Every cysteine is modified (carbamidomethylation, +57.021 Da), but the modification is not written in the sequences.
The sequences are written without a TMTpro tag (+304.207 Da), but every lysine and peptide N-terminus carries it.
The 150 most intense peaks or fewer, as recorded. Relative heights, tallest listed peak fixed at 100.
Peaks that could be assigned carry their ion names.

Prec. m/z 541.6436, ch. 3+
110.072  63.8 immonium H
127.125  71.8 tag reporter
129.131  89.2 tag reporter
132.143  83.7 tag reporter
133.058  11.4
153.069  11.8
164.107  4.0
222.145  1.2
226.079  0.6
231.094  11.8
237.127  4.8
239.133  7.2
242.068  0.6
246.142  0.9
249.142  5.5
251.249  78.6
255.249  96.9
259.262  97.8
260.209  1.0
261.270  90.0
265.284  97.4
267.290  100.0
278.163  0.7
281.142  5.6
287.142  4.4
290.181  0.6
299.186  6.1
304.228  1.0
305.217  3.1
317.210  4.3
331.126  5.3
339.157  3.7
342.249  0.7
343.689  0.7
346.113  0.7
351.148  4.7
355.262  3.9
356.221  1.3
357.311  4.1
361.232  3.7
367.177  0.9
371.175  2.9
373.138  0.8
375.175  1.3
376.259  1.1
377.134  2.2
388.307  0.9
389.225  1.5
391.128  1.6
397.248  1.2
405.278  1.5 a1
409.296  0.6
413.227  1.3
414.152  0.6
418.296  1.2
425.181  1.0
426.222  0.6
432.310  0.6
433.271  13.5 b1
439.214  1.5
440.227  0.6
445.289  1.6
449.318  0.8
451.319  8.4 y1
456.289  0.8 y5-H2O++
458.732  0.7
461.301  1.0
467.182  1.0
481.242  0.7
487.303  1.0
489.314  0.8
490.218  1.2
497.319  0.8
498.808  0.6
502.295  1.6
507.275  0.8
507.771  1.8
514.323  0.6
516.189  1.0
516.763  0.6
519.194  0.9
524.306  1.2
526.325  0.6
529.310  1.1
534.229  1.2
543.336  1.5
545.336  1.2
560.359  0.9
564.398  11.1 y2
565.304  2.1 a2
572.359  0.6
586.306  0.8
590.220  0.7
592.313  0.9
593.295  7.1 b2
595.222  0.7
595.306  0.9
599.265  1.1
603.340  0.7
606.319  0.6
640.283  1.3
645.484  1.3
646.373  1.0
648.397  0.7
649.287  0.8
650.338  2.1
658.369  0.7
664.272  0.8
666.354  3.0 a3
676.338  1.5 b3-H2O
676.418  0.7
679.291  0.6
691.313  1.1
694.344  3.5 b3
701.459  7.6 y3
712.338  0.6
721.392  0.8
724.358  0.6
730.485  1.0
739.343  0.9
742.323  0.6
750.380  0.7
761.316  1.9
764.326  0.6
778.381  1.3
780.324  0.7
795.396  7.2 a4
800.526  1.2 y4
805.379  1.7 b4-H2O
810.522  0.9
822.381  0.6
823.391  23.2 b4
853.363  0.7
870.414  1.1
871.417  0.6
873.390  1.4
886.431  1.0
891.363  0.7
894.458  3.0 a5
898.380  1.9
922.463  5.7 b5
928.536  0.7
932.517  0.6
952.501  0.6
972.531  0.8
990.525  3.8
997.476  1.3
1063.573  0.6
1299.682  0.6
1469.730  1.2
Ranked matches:
#1 QCTEVHLK: firm
PTMs: only the fixed ones | Matched intensity: 35% | Backbone bonds with an ion: 7 of 7 | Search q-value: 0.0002 | Neutral mass: 1621.909 Da

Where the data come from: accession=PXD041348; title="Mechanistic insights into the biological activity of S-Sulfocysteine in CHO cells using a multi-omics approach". Sample origin: Cricetulus griseus. The study examines how S-sulfocysteine, a cysteine derivative used in feeds, is taken up and metabolized by antibody-producing CHO-K1 GS cells during a fed-batch process. Cells fed cysteine or S-sulfocysteine were sampled over culture days for metabolomics and TMT-based proteomics. These runs are high-pH fractions of one TMT-multiplexed day-10 proteome sample. Sample conditions: run type: fraction series; strain: CHO-K1 GS; material: cells; extract: tryptic peptides, high pH reversed-phase fraction; fraction: fraction 3. Protein cleavage by trypsin. Data were collected on timsTOF Pro.